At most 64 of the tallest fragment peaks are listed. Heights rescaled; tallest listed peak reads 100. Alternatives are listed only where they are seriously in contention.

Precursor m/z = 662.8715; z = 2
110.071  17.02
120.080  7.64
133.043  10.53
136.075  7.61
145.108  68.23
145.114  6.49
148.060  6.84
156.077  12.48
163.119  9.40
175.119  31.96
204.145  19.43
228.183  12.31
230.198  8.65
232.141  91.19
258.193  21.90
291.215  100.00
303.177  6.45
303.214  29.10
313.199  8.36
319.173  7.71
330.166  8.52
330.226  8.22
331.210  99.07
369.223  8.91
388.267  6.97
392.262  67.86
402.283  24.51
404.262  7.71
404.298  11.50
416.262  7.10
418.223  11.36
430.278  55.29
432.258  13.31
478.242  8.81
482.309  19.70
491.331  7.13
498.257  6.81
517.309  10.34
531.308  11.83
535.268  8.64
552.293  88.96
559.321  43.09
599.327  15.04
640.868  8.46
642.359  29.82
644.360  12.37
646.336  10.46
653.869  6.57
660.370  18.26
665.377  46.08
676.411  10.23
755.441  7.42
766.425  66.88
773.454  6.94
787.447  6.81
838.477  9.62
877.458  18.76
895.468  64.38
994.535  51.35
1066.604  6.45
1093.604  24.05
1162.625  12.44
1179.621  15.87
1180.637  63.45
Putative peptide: (+144.10)-SVVETLC(+57.02)TK(+144.10)
Assignment confidence: confident
PTMs: an iTRAQ 4-plex tag on the N-terminus, carbamidomethylation on C7 and an iTRAQ 4-plex tag on K9; Formula: C51[13C]6H101N13[15N]2O18S; Precursor error: -2.1 ppm; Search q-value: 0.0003; From protein: Inositol polyphosphate-5-phosphatase A (Inpp5a, Q7TNC9); Residues: 241-249; Taxon: Mus musculus; Observed mass: 1323.728 Da; Order taken from the database: none
Matched peaks:
110.071  17.02 (unassigned)
120.080  7.64 (unassigned)
133.043  10.53 (imm. C(cam))
136.075  7.61 (unassigned)
145.108  68.23 (intact tag)
145.114  6.49 (unassigned)
148.060  6.84 (unassigned)
156.077  12.48 (unassigned)
163.119  9.40 (unassigned)
175.119  31.96 (unassigned)
204.145  19.43 (a1)
228.183  12.31 (unassigned)
230.198  8.65 (unassigned)
232.141  91.19 (b1)
258.193  21.90 (unassigned)
291.215  100.00 (y1)
303.177  6.45 (unassigned)
303.214  29.10 (a2)
313.199  8.36 (b2-H2O)
319.173  7.71 (unassigned)
330.166  8.52 (int. VET)
330.226  8.22 (unassigned)
331.210  99.07 (b2)
369.223  8.91 (unassigned)
388.267  6.97 (unassigned)
392.262  67.86 (y2)
402.283  24.51 (a3)
404.262  7.71 (unassigned)
404.298  11.50 (unassigned)
416.262  7.10 (unassigned)
418.223  11.36 (unassigned)
430.278  55.29 (b3)
432.258  13.31 (unassigned)
478.242  8.81 (unassigned)
482.309  19.70 (unassigned)
491.331  7.13 (unassigned)
498.257  6.81 (unassigned)
517.309  10.34 (unassigned)
531.308  11.83 (unassigned)
535.268  8.64 (y3-NH3)
552.293  88.96 (y3)
559.321  43.09 (b4)
599.327  15.04 (unassigned)
640.868  8.46 (unassigned)
642.359  29.82 (b5-H2O)
644.360  12.37 (unassigned)
646.336  10.46 (unassigned)
653.869  6.57 (prec-H2O++)
660.370  18.26 (b5)
665.377  46.08 (y4)
676.411  10.23 (unassigned)
755.441  7.42 (b6-H2O)
766.425  66.88 (y5)
773.454  6.94 (b6)
787.447  6.81 (unassigned)
838.477  9.62 (unassigned)
877.458  18.76 (y6-H2O)
895.468  64.38 (y6)
994.535  51.35 (y7)
1066.604  6.45 (unassigned)
1093.604  24.05 (y8)
1162.625  12.44 (unassigned)
1179.621  15.87 (unassigned)
1180.637  63.45 (unassigned)

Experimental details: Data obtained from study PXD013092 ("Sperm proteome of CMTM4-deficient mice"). Material from Mus musculus was analysed. Sample conditions: material: sperm; itraq mix: Cmtm4 knockout and wild type. Digestion enzyme: trypsin. Acquisition was done on Q Exactive.